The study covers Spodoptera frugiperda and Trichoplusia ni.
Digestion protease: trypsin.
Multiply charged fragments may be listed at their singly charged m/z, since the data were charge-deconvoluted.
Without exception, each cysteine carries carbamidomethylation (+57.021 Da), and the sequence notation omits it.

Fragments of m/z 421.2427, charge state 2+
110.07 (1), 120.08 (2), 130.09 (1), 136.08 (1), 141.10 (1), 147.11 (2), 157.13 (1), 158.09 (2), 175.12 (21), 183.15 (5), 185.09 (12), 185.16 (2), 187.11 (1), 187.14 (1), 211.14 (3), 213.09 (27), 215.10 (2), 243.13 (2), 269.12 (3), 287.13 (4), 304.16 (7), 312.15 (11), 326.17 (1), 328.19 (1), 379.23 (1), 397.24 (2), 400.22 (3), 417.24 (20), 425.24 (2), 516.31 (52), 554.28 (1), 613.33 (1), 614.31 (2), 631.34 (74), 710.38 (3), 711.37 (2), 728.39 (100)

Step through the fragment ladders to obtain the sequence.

Precursor m/z 421.2427 at 2+ works out to 840.471 Da neutral mass.

y ladder, read from the C-terminal end, beginning with water plus a proton (19.018):
y1 175.12: +156.10 = R
y2 304.16: +129.04 = E
y3 417.24: +113.08 = L/I
y4 516.31: +99.07 = V
y5 631.34: +115.03 = D
y6 728.39: +97.05 = P
Whole peptide (MH+) minus the last y ion: 113.09 = L/I

b series, read from the N-terminus, beginning at a proton (1.007):
b2 211.14: +210.13 = a gap that fits L/I + P (order open)
b3 326.17: +115.03 = D
b4 425.24: +99.07 = V
Between the last b ion and the whole peptide (MH+ - H2O): 398.23 = a gap, not read here

The matched peptide is IPDVIER, calculated mass 840.471 Da. Caveat: nothing in these steps tells L from I.

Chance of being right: 99%
Labelled peaks: 175.12 (y1), 304.16 (y2), 417.24 (y3), 516.31 (y4), 631.34 (y5), 728.39 (y6), 211.14 (b2), 326.17 (b3), 425.24 (b4), 158.09 (y1-NH3), 287.13 (y2-NH3), 400.22 (y3-NH3), 613.33 (y5-H2O), 614.31 (y5-NH3), 710.38 (y6-H2O), 711.37 (y6-NH3), 183.15 (a2), 397.24 (a4), 185.09 (int PD-CO), 187.11 (int DV-CO), 213.09 (int PD), 215.10 (int DV), 243.13 (int IE), 312.15 (int PDV), 328.19 (int DVI), 554.28 (int PDVIE)